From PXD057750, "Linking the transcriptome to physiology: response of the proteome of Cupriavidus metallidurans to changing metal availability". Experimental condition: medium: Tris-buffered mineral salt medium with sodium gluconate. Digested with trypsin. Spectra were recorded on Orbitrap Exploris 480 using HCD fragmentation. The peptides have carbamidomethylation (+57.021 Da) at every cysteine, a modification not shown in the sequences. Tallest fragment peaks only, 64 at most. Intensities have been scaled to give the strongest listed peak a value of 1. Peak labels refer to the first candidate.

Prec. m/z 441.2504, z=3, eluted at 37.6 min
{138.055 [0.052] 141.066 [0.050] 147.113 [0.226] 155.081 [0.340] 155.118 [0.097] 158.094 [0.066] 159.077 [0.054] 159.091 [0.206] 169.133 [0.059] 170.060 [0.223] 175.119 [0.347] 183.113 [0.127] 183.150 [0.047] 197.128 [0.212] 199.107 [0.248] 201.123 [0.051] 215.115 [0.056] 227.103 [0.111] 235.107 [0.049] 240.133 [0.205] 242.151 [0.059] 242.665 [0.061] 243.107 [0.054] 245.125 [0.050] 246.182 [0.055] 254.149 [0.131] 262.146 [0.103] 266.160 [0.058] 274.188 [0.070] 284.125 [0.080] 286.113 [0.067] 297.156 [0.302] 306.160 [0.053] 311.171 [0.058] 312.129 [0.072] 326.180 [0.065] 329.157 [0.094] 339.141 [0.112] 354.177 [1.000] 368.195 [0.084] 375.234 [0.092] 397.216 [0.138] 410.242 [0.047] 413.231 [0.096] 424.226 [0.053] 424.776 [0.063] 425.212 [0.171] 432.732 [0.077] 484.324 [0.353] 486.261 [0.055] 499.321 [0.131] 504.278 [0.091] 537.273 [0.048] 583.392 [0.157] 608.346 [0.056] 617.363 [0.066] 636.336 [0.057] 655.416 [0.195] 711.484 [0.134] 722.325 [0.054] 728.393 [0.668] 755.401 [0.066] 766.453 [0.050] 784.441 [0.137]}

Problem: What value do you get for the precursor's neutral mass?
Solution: 1320.729 Da, found by subtracting 1.00728 from the m/z and multiplying the difference by 3.

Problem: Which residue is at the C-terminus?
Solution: R, that is, arginine.

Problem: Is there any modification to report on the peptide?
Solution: No modification to report.

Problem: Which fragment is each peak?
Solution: 175.119 = y1 +R, 274.188 = y2 +V, 484.324 = y4 +PL, 242.665 = y4++, 583.392 = y5 +V, 711.484 = y6 +K, 424.776 = y7++ +H, 158.094 = y1-NH3, 722.325 = b6-NH3, 159.091 = immonium W

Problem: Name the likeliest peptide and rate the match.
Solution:
- WASEHKVPLVR, 0.99

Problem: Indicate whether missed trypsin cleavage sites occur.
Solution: 1 found, after K6.

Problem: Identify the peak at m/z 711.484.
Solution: The ion y6 gives the peak at m/z 711.484; it corresponds to the last 6 residues (KVPLVR), charge 1+.

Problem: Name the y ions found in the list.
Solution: y1, y2, y4, y5, y6 and y7.